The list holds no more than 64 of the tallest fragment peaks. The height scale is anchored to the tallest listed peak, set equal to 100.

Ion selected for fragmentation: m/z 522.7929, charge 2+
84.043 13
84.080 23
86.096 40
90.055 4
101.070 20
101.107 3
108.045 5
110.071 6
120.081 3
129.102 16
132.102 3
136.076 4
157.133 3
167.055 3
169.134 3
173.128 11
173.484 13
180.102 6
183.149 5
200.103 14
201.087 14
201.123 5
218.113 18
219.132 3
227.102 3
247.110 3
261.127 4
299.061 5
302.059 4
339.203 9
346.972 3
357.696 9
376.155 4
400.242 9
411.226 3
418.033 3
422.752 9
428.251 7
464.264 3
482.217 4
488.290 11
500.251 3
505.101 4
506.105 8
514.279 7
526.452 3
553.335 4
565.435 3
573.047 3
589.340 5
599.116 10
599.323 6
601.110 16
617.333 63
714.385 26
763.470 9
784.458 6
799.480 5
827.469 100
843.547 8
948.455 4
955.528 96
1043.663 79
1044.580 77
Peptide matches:
1. KLM[Oxidation]VEPLQA (99%)
Calculated monoisotopic mass: 1043.5685 Da; Error: +2.6 ppm; Bond coverage: 5 of 8; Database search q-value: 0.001; Source protein: Cullin-2 (CUL2, Q13617); Location: 149-157; Precursor neutral mass: 1043.571 Da; Order taken from the database: K1-V4
Assigned peaks: 84.043 (imm E-H2O) | 84.080 (imm K-NH3) | 86.096 (imm L/I) | 90.055 (y1) | 101.070 (imm Q) | 101.107 (a1) | 200.103 (y2-H2O) | 201.087 (y2-NH3) | 218.113 (y2) | 227.102 (int EP) | 247.110 (int M[Oxidation]V) | 261.127 (int LM[Oxidation]) | 339.203 (int PLQ) | 357.696 (b6++) | 376.155 (int M[Oxidation]VE) | 411.226 (y4-NH3) | 428.251 (y4) | 488.290 (b4) | 514.279 (parent-NH3++) | 553.335 (b5-CH4SO) | 589.340 (a5) | 599.323 (b5-H2O) | 617.333 (b5) | 714.385 (b6) | 763.470 (b7-CH4SO) | 799.480 (a7) | 827.469 (b7) | 955.528 (b8) | 1044.580 (parent)

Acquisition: The material is from Homo sapiens. Recorded for this sample: run type: fraction series; strain: SK-N-MC expressing HLA-A*02:01; material: cells; health: Ewing sarcoma; treatment: untreated; extract: HLA class I peptides (bb7.2 immunoprecipitation); fraction: 10. Measurement was carried out with no protease digestion. The mass spectrometer was Orbitrap Fusion.